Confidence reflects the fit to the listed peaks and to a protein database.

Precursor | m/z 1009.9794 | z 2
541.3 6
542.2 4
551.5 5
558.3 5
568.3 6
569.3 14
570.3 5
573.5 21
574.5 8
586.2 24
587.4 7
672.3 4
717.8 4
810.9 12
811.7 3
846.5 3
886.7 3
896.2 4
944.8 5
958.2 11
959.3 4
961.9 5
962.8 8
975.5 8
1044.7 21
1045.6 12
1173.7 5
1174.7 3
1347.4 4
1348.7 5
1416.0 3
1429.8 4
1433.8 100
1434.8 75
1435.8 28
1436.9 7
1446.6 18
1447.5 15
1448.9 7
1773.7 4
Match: unknown
Observed mass: 2017.944 Da

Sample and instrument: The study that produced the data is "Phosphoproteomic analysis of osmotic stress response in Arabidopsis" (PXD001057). Organism: Arabidopsis thaliana. Sample conditions: strain: Columbia-0; genotype: wild type; time: 10 d growth, 5 min treatment; medium: modified Murashige and Skoog liquid medium with 1% sucrose; extract: soluble fraction, phosphopeptides enriched by TiO2; fraction: SCX fraction 6. Instrument used: LTQ Orbitrap. Fragments were measured at unit resolution, so match them within 0.5 m/z.